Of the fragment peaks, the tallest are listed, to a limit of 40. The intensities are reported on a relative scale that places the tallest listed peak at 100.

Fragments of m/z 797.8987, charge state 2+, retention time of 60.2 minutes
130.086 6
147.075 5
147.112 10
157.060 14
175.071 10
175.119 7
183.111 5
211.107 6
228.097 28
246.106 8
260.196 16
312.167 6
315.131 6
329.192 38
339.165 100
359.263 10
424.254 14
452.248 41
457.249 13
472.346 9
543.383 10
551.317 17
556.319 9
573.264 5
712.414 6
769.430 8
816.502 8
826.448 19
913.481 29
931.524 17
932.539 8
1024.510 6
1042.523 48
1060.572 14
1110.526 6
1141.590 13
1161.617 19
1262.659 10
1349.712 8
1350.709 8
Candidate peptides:
- SSASTTEDC[Carbamidomethyl]IALVLK, 0.90
Precursor mass error: -5.7 ppm; Bonds covered: 12 of 14; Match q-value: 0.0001; Source protein: Lactotransferrin (LTF, P02788); Observed mass: 1593.783 Da; Specificity: one end was not made by the enzyme; Order taken from the database: C9-I10
Explained peaks: 130.09 -> y1-NH3, 147.08 -> a2, 147.11 -> y1, 157.06 -> b2-H2O, 175.07 -> b2, 228.10 -> b3-H2O, 246.11 -> b3, 260.20 -> y2, 315.13 -> b4-H2O, 359.26 -> y3, 472.35 -> y4, 543.38 -> y5, 816.50 -> y7, 931.52 -> y8, 1060.57 -> y9, 1161.62 -> y10, 1262.66 -> y11, 1349.71 -> y12, 1350.71 -> y12+i

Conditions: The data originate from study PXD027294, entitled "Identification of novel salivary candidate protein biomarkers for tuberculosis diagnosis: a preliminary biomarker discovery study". Biological source: Homo sapiens. Experimental condition: material: saliva. Proteolytic enzyme: trypsin. Tandem mass spectra were obtained on Q Exactive by means of HCD fragmentation.